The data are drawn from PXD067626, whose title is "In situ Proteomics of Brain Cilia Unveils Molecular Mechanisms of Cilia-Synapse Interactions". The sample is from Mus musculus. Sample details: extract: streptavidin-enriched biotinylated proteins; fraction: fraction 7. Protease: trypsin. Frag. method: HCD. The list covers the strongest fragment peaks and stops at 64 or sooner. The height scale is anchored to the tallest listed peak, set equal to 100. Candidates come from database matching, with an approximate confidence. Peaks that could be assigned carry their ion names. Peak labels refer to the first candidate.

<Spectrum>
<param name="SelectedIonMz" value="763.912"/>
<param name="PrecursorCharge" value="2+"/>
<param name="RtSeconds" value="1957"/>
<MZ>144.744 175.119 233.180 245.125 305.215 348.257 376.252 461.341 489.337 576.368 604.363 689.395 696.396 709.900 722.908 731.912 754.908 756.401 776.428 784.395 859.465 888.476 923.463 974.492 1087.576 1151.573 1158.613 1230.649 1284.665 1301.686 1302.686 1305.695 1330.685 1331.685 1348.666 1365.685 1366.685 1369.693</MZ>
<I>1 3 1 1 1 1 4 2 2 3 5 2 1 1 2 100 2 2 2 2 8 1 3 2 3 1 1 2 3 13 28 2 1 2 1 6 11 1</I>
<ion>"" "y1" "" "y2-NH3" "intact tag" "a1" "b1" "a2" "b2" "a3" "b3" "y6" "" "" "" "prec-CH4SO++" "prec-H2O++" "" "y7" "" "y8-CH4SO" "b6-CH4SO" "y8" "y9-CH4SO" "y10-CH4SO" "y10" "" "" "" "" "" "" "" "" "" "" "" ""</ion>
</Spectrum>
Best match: [+304.2071]-AIDM[+15.9949]SNVTLSR, 90%
Mods: a TMTpro tag on the N-terminus and oxidation on M4
Chemical formula: C57[13C]7H112N16[15N]2O22S
Theoretical neutral mass: 1525.8095 Da
Intensity explained: 64%
Protein match: Ryanodine receptor 2 (Ryr2, E9Q401)
Position in protein: 2824-2834
Measured neutral mass: 1525.809 Da
Order taken from the database: N6-S10